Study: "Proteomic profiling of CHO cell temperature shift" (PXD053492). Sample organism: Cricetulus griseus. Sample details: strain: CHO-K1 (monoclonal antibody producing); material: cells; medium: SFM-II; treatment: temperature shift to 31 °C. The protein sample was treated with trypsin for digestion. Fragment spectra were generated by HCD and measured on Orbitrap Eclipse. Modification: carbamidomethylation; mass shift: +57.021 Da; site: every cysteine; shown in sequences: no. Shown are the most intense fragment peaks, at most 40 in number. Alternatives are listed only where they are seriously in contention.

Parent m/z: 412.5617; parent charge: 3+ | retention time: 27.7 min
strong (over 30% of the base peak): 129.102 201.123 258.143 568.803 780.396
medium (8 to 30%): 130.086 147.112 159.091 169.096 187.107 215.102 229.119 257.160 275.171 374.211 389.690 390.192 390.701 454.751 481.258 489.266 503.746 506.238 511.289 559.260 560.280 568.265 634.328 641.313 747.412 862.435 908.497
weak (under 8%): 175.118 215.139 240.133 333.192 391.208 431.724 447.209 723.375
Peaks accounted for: 129.102 y1-H2O | 130.086 y1-NH3 | 147.112 y1 | 187.107 a2 | 201.123 int DL-CO | 215.102 b2 | 229.119 int DL | 257.160 y2-H2O | 258.143 y2-NH3 | 275.171 y2 | 374.211 b7²⁺ | 390.192 y3 | 390.701 y7²⁺ | 391.208 int GPHV | 454.751 y8²⁺ | 481.258 b9²⁺ | 489.266 y4 | 511.289 y9²⁺ | 568.803 y10²⁺ | 723.375 y6 | 747.412 b7 | 780.396 y7 | 908.497 y8
Putative IDs:
* VDLKGPHVDQK | near certain, 99%
Modifications: none | Formula: C54H90N16O17 | Error: -3.0 ppm | Cleavages seen: 9 of 10 | From protein: Protein AHNAK2 isoform X2 (Ahnak2, A0A9J7FZR3) | Residues the ladder does not order: P6-H7